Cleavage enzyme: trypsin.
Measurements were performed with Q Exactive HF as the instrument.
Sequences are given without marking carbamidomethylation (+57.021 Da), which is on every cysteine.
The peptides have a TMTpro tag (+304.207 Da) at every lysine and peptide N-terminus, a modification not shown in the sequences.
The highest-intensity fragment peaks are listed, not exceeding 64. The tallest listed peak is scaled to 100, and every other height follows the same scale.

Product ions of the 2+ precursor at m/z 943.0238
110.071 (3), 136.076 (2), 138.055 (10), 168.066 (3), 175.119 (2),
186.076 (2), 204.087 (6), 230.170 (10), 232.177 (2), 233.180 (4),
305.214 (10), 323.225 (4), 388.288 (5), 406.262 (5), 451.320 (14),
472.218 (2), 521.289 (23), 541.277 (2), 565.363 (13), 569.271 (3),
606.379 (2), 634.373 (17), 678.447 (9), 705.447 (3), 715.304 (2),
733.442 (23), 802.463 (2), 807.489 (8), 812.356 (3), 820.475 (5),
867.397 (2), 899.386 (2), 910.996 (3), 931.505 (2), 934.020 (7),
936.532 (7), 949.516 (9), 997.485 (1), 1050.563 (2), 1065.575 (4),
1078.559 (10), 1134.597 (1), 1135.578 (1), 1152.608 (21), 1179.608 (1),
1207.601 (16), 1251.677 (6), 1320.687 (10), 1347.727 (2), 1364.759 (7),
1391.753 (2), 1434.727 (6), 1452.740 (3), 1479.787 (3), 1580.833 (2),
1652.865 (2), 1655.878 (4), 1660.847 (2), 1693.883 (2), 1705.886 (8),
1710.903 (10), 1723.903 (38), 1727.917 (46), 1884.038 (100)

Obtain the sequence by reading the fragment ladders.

From precursor m/z 943.0238 and charge 2+, the neutral mass comes to 1884.033 Da.

The y ions, taken from the C-terminus, build up from water plus a proton (19.018):
y1 451.320: +432.302 = K(+304.21)
y2 565.363: +114.043 = N
y3 678.447: +113.084 = L/I
y4 807.489: +129.042 = E
y5 936.532: +129.043 = E
y6 1065.575: +129.043 = E
y7 1152.608: +87.033 = S
y8 1251.677: +99.069 = V
y9 1364.759: +113.082 = L/I
y10 1479.787: +115.028 = D
Step from the last y ion to MH+: 405.25 = T with the terminal +304.21

With a proton (1.007) as the starting point, the b ladder from the N-terminus reads:
b1 406.262: +405.255 = T with the terminal +304.21
b2 521.289: +115.027 = D
b3 634.373: +113.084 = L/I
b4 733.442: +99.069 = V
b5 820.475: +87.033 = S
b6 949.516: +129.041 = E
b7 1078.559: +129.043 = E
b8 1207.601: +129.042 = E
b9 1320.687: +113.086 = L/I
b10 1434.727: +114.040 = N
From: last b ion; to: whole peptide (MH+ - H2O); difference: 432.30 = K(+304.21)

Peptide matched to the spectrum: TDLVSEEELNK, computed mass 1884.034 Da. The ladders do not distinguish L from I.

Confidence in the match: secure, 99%
Fragment matches:
  305.214 tag ion
  406.262 b1
  451.320 y1
  521.289 b2
  565.363 y2
  606.379 a3
  634.373 b3
  678.447 y3
  705.447 a4
  733.442 b4
  802.463 b5-H2O
  807.489 y4
  820.475 b5
  931.505 b6-H2O
  934.020 precursor-H2O²⁺
  936.532 y5
  949.516 b6
  1050.563 a7
  1065.575 y6
  1078.559 b7
  1134.597 y7-H2O
  1135.578 y7-NH3
  1152.608 y7
  1179.608 a8
  1207.601 b8
  1251.677 y8
  1320.687 b9
  1347.727 y9-NH3
  1364.759 y9
  1434.727 b10
  1479.787 y10